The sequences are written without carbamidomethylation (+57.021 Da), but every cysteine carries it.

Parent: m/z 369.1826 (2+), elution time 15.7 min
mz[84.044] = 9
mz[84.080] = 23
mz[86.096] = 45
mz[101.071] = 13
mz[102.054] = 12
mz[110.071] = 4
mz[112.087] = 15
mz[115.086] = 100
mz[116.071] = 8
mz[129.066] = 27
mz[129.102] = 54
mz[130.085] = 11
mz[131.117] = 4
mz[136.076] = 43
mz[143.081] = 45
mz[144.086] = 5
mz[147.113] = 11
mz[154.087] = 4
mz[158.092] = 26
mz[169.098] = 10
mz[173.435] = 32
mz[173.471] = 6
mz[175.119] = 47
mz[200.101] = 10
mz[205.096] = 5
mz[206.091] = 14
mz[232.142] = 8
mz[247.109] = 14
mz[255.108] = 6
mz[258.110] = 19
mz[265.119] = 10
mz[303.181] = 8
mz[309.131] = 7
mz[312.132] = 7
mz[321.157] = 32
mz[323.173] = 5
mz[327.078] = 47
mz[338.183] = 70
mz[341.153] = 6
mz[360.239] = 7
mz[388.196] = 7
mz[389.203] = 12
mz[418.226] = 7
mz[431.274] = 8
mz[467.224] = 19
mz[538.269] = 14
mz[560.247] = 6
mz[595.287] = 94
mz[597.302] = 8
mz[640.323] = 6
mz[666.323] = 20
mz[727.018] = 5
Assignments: 175.119 is y1 +R | 338.183 is y2 +Y | 467.224 is y3 +E | 538.269 is y4 +A | 595.287 is y5 +G | 666.323 is y6 +A | 143.081 is b2 +AA | 200.101 is b3 +G | 158.092 is y1-NH3 | 321.157 is y2-NH3 | 115.086 is a2 | 101.071 is int AG-CO | 129.066 is int AG | 258.110 is int GAE | 84.044 is immonium E-H2O | 102.054 is immonium E | 112.087 is immonium R-NH3 | 136.076 is immonium Y | 144.086 is b2 isotope
Sequence: AAGAEYR
Confidence: 0.99
Modifications: none
Molecular formula: C31H48N10O11
Calculated monoisotopic mass: 736.3504 Da
Mass error: +0.3 ppm
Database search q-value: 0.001
Organism: Fusobacterium nucleatum
Observed mass: 736.351 Da
Order not fixed by the main ion series: none

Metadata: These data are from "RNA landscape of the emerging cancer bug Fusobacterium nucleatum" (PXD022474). The biological material was derived from Fusobacterium nucleatum subsp. nucleatum ATCC 23726. Recorded for this sample: strain: ATCC 23726. The proteins underwent trypsin digestion. For these measurements the instrument was Orbitrap Fusion and fragmentation was done by HCD.